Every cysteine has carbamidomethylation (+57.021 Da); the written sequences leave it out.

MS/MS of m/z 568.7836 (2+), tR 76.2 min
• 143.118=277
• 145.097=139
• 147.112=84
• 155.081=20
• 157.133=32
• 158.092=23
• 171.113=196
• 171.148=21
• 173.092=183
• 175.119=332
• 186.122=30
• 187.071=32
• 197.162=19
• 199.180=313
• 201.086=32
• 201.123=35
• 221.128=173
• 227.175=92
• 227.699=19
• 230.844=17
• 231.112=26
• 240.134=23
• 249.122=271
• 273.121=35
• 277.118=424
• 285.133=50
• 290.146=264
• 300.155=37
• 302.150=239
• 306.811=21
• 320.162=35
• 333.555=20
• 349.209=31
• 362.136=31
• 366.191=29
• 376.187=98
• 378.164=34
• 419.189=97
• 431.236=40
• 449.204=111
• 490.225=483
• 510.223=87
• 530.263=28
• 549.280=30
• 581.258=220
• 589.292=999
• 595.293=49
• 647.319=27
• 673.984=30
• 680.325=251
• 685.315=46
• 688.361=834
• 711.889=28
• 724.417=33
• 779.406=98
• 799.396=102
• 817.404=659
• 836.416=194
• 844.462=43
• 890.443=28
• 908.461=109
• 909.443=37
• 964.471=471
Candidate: ATFEVVAEDR [confident, 99%]
PTMs: none
Formula: C49H77N13O18
Calculated mass: 1135.5510 Da
Mass error: +1.5 ppm
Explained intensity: 75%
Bonds covered: 8 of 9
Organism: Bdellovibrio bacteriovorus
Order not fixed by the main ion series: A1-T2
Identified fragments: 175.119 -> y1 +R, 290.146 -> y2 +D, 419.189 -> y3 +E, 490.225 -> y4 +A, 589.292 -> y5 +V, 688.361 -> y6 +V, 817.404 -> y7 +E, 964.471 -> y8 +F, 173.092 -> b2 +AT, 320.162 -> b3 +F, 449.204 -> b4 +E, 158.092 -> y1-NH3, 273.121 -> y2-NH3, 799.396 -> y7-H2O, 155.081 -> b2-H2O, 302.150 -> b3-H2O, 530.263 -> b5-H2O, 145.097 -> a2, 143.118 -> int. VA-CO, 171.113 -> int. VA, 201.086 -> int. AE, 221.128 -> int. TF-CO, 231.112 -> int. TF-H2O, 249.122 -> int. TF, 277.118 -> int. FE, 300.155 -> int. VAE, 376.187 -> int. FEV, 378.164 -> int. TFE

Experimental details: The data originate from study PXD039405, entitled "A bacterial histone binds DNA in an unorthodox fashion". enzyme=trypsin. The fragments were produced by HCD.